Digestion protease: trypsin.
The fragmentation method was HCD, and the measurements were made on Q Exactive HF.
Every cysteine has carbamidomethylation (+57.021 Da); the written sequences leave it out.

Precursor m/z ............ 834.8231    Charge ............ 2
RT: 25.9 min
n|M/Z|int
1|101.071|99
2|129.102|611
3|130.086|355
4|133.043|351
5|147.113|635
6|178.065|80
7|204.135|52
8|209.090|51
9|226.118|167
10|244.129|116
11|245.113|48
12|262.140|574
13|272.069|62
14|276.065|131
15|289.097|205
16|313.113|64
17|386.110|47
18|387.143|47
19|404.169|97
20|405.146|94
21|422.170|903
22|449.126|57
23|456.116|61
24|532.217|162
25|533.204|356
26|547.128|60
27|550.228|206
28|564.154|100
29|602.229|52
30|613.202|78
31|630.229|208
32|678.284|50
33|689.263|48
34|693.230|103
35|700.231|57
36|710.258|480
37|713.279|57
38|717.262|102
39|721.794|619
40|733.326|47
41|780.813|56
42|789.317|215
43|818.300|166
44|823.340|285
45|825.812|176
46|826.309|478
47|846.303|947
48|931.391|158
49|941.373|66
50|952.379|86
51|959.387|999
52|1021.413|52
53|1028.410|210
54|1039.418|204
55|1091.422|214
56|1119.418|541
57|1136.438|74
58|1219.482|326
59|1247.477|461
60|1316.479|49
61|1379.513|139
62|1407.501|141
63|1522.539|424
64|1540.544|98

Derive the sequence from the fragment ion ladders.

Neutral precursor mass: 1667.632 Da, from m/z 834.8231 at charge 2+.

y ions in order from the C-terminus, measured from water plus a proton (19.018):
y1 147.113: +128.095 = K
y2 262.140: +115.027 = D
y3 422.170: +160.030 = C(+57.02)
y4 550.228: +128.058 = Q
y5 710.258: +160.030 = C(+57.02)
y6 823.340: +113.082 = L/I
y7 952.379: +129.039 = E
y8 1039.418: +87.039 = S
Intact peptide (MH+) less the final y ion: 629.22 = residues not identified by this step

b ions in order from the N-terminus, measured from a proton (1.007):
b ion 630.229: +629.222 = residues not identified by this step
b ion 717.262: +87.033 = S
b ion 846.303: +129.041 = E
b ion 959.387: +113.084 = L/I
b ion 1119.418: +160.031 = C(+57.02)
b ion 1247.477: +128.059 = Q
b ion 1407.501: +160.024 = C(+57.02)
b ion 1522.539: +115.038 = D
The gap from the last b ion to the whole peptide (MH+, less water) is 128.09, which corresponds to K

Result: [629.222]SELCQCDK, incomplete where a mass is shown. Any L could be I.

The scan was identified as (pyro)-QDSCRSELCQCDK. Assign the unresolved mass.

The gap of 629.222 is (pyro)-QDSC(cam)R, calculated 629.223.
Its calculated mass is 1667.634 Da, and the precursor gives 1667.632.

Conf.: near certain, 99%
Fragment assignments:
- y1, 147.113
- y2, 262.140
- y3, 422.170
- y4, 550.228
- y5, 710.258
- y6, 823.340
- y7, 952.379
- y8, 1039.418
- y10^2, 678.284
- y11^2, 721.794
- b5, 630.229
- b6, 717.262
- b7, 846.303
- b8, 959.387
- b9, 1119.418
- b10, 1247.477
- b11, 1407.501
- b12, 1522.539
- y1-18, 129.102
- y1-17, 130.086
- y2-18, 244.129
- y2-17, 245.113
- y3-17, 405.146
- y4-18, 532.217
- y4-17, 533.204
- y5-17, 693.230
- y8-18, 1021.413
- y11-17^2, 713.279
- b4-18, 456.116
- b5-17, 613.202
- b6-17, 700.231
- b8-18, 941.373
- a6, 689.263
- a8, 931.391
- a9, 1091.422
- a10, 1219.482
- a11, 1379.513
- prec-18^2, 825.812
- prec-17^2, 826.309
- internal CD, 276.065
- internal CQ, 289.097
- internal SCR, 404.169
- internal CQC, 449.126
- internal CQCD, 564.154
- immonium Q, 101.071
- immonium C(cam), 133.043